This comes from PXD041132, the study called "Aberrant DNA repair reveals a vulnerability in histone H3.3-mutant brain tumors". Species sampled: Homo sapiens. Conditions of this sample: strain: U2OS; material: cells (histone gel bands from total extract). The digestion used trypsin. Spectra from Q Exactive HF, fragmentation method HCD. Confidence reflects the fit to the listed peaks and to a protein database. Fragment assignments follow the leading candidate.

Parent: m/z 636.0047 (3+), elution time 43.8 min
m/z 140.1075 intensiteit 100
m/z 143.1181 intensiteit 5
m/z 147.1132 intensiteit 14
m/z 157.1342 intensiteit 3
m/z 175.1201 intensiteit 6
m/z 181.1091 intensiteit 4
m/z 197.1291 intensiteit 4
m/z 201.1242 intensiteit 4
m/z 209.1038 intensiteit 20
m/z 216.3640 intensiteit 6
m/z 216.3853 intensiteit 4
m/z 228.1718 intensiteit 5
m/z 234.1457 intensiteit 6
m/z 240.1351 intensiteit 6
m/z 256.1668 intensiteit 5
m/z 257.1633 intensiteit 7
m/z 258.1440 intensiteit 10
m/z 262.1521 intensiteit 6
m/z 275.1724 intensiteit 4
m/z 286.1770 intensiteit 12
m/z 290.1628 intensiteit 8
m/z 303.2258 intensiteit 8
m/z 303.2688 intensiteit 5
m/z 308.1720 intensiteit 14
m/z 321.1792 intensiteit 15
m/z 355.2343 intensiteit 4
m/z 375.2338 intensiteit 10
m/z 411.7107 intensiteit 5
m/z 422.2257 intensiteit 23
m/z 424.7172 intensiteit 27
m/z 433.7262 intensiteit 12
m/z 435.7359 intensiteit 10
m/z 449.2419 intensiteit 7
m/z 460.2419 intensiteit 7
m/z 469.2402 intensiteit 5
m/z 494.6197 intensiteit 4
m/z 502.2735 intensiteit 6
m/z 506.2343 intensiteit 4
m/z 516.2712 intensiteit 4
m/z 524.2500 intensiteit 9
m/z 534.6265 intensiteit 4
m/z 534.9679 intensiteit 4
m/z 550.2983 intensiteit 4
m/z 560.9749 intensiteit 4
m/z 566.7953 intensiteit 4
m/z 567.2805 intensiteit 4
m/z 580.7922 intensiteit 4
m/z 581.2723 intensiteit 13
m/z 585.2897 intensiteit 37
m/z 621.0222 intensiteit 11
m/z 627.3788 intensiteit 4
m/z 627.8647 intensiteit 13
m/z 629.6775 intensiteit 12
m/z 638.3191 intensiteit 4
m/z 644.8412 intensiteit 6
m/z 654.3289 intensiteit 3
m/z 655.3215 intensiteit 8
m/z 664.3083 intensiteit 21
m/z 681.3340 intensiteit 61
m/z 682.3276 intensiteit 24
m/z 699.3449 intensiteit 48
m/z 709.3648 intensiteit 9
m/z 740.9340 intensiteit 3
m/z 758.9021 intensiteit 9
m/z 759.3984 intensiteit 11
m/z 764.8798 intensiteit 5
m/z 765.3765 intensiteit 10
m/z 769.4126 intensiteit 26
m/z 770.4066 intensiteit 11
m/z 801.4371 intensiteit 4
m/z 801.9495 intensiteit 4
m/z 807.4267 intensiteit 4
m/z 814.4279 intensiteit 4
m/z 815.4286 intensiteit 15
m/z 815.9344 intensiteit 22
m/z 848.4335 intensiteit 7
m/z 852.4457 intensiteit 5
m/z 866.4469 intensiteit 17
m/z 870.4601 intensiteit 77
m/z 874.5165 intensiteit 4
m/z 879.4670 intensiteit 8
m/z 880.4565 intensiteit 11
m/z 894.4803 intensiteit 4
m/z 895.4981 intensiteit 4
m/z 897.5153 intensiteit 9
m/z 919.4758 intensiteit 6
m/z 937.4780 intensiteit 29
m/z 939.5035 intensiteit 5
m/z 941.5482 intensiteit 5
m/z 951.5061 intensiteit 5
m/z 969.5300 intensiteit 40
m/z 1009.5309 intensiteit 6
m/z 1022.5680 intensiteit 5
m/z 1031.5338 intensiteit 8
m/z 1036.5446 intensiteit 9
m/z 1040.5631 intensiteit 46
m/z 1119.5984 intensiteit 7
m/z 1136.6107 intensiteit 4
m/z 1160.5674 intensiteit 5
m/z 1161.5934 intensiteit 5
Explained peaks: 147.1132 -> y(1), 181.1091 -> a(2), 201.1242 -> int VT, 209.1038 -> b(2), 228.1718 -> int K[+56.0262]A-CO, 234.1457 -> y(2), 240.1351 -> int AVS-H2O, 256.1668 -> int K[+56.0262]A, 258.1440 -> int AVS, 286.1770 -> int TK[+56.0262], 290.1628 -> b(3)-H2O, 308.1720 -> b(3), 321.1792 -> y(3), 355.2343 -> int K[+56.0262]AV, 422.2257 -> y(4), 424.7172 -> b(8)-H2O++, 433.7262 -> b(8)++, 435.7359 -> y(7)++, 449.2419 -> int TK[+56.0262]Y, 460.2419 -> b(9)-H2O++, 469.2402 -> b(9)++, 506.2343 -> b(5)-H2O, 524.2500 -> b(5), 567.2805 -> y(5)-H2O, 581.2723 -> b(6), 585.2897 -> y(5), 664.3083 -> b(7)-H2O, 682.3276 -> b(7), 769.4126 -> y(6), 848.4335 -> b(8)-H2O, 852.4457 -> y(7)-H2O, 866.4469 -> b(8), 870.4601 -> y(7), 880.4565 -> b(16)++, 919.4758 -> b(9)-H2O, 937.4780 -> b(9), 951.5061 -> y(8)-H2O, 969.5300 -> y(8), 1022.5680 -> y(9)-H2O, 1036.5446 -> b(10), 1040.5631 -> y(9), 1119.5984 -> b(11)-H2O
Peptide: HAVSEGTK[+56.0262]AVTK[+56.0262]YTSSK (confidence 0.90)
PTMs: propionylation on K8 and propionylation on K12
Calculated monoisotopic mass: 1904.9844 Da
Precursor mass error: +4.1 ppm
Intensity explained: 53%
Backbone bonds with an ion: 14 of 16
Neutral mass: 1904.992 Da
Stretches of unproven order: H1-A2, S4-E5